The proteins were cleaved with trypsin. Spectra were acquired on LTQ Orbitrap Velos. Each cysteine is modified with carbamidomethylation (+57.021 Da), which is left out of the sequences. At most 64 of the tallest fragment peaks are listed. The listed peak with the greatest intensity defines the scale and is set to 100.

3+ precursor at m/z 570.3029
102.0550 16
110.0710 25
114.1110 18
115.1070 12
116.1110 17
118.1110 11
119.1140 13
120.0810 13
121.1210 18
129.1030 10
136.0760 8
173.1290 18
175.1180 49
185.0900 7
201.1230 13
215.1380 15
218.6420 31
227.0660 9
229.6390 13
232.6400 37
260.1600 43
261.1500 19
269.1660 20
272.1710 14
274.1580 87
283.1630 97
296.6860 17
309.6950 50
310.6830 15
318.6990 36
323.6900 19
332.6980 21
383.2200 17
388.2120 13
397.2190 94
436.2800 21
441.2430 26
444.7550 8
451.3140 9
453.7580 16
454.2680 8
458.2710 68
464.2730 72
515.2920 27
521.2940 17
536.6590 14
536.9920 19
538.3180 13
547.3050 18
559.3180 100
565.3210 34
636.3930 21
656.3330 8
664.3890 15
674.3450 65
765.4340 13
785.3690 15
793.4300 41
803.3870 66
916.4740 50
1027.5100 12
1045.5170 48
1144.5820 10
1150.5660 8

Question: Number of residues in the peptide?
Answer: Peptide length = 15 residues.

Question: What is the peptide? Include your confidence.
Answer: RIGHTVELEDTPSVR
Est. probability: 99%
Runners-up: none in contention

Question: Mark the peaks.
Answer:
559.3180,y5
283.1630,b5++
397.2190,b7++
274.1580,b5-H2O++
464.2730,b4
458.2710,y4
803.3870,y7
674.3450,y6
916.4740,y8
175.1180,y1
1045.5170,y9
793.4300,b7
232.6400,b4++
565.3210,b5
441.2430,y4-NH3
110.0710,Imm-H
436.2800,a4
332.6980,b6++
636.3930,a6
323.6900,b6-H2O++
547.3050,b5-H2O
173.1290,int(TV-CO)
102.0550,Imm-E
453.7580,b8++
664.3890,b6
785.3690,y7-H2O
229.6390,y4++
201.1230,int(TV)
388.2120,b7-H2O++
765.4340,a7
1027.5100,y9-H2O
1144.5820,y10
444.7550,b8-H2O++
656.3330,y6-H2O
185.0900,int(PS)

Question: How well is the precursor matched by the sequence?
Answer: The expected m/z is 570.3041, making the error -2.1 ppm.